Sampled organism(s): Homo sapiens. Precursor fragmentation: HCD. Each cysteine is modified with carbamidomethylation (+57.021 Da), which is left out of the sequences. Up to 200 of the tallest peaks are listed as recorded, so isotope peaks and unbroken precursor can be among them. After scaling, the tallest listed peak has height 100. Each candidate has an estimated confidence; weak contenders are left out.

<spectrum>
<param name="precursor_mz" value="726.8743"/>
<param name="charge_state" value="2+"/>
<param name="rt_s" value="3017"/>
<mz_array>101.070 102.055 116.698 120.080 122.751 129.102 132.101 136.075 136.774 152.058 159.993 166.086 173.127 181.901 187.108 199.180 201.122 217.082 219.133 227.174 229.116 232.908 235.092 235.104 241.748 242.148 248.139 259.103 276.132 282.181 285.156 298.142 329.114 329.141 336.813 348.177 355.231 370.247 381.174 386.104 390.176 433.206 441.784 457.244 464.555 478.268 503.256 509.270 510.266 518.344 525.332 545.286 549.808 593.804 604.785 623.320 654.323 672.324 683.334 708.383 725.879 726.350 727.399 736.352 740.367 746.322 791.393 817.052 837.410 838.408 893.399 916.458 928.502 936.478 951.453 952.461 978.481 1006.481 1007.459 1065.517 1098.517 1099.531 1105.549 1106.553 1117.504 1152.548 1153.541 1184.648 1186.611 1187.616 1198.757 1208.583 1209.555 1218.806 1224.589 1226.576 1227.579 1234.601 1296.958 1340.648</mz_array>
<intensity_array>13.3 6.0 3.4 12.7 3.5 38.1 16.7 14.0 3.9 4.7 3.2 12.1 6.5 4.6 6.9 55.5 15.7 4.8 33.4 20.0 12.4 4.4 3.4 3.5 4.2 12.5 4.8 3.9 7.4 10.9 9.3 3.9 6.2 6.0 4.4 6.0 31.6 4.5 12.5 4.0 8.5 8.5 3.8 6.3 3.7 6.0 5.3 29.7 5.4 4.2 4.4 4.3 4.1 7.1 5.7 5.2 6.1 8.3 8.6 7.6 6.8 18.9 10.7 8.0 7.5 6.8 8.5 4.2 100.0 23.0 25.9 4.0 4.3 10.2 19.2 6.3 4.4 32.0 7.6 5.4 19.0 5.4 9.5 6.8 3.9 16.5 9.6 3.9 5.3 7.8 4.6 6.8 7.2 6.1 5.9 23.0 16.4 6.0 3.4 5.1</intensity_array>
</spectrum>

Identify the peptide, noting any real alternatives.
- IIQFNPGPEKYF (90%)

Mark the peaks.
  101.070 imm. Q
  102.055 imm. E
  120.080 imm. F
  136.075 imm. Y
  166.086 y1
  199.180 a2
  227.174 b2
  355.231 b3
  381.174 internal-PGPE
  390.176 internal-QFN
  457.244 y3
  503.256 internal-IQFN
  509.270 internal-PGPEK
  604.785 y10-H2O²⁺
  683.334 y5
  740.367 y6
  837.410 y7
  838.408 y7+i
  951.453 y8
  952.461 y8+i
  1098.517 y9
  1208.583 y10-H2O
  1209.555 y10-NH3
  1226.576 y10
  1227.579 y10+i

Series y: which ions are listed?
y1, y3, y5, y6, y7, y8, y9 and y10.

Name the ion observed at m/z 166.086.
The ion at m/z 166.086 is y1, corresponding to the last residue (F), charge 1+.

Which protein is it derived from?
Glucosamine-6-phosphate deaminase 1 (GNPDA1, P46926), residues 24 to 35.